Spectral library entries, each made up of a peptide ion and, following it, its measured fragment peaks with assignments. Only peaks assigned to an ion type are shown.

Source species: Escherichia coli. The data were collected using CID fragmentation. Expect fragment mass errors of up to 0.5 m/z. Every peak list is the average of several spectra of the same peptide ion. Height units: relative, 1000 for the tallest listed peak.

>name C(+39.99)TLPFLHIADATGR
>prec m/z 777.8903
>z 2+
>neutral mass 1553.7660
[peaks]
245.00  26 = b2
333.20  30 = y3
358.10  47 = b3
386.20  33 = y4-18
404.20  608 = y4
405.20  81 = y4 isotope
420.80  51 = y8^2+
455.10  61 = b4
519.20  127 = y5
520.30  23 = y5 isotope
574.00  75 = a5
590.30  512 = y6
591.30  110 = y6 isotope
599.50  1000 = y11^2+
602.10  195 = b5
603.10  49 = b5 isotope
703.30  455 = y7
704.30  131 = y7 isotope
715.20  64 = b6
716.30  25 = b6 isotope
769.00  348 = parent-18^2+
824.30  35 = a7
840.30  841 = y8
841.40  252 = y8 isotope
852.20  233 = b7
853.30  81 = b7 isotope
937.40  20 = a8
953.40  260 = y9
954.40  92 = y9 isotope
965.30  180 = b8
966.30  75 = b8 isotope
1036.40  77 = b9
1037.30  32 = b9 isotope
1100.50  63 = y10
1101.40  29 = y10 isotope
1133.30  34 = b10-18
1134.30  20 = b10-18 isotope
1151.30  415 = b10
1152.30  178 = b10 isotope
1197.50  83 = y11
1198.50  41 = y11 isotope
1222.30  30 = b11
1223.40  16 = b11 isotope
Probability: 0.99

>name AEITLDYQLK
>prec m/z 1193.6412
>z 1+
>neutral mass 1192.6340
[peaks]
510.20  89 = b5-18
551.20  1000 = y4
552.30  180 = y4 isotope
625.30  144 = b6-18
643.20  132 = b6
666.30  402 = y5
667.30  109 = y5 isotope
779.40  199 = y6
780.50  82 = y6 isotope
788.20  260 = b7-18
806.30  208 = b7
807.30  69 = b7 isotope
880.30  402 = y7
881.40  146 = y7 isotope
916.30  427 = b8-18
917.30  178 = b8-18 isotope
993.50  678 = y8
994.50  298 = y8 isotope
1029.40  288 = b9-18
1030.40  140 = b9-18 isotope
1047.40  396 = b9
1048.30  131 = b9 isotope
1175.50  543 = parent-18
Probability: 0.99

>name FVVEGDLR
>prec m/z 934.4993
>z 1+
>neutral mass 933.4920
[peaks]
288.20  1000 = y2
460.20  329 = y4
461.30  52 = y4 isotope
572.20  80 = y5-17
573.20  14 = y5-17 isotope
916.40  332 = parent-18
917.40  556 = parent-17
Probability: 0.99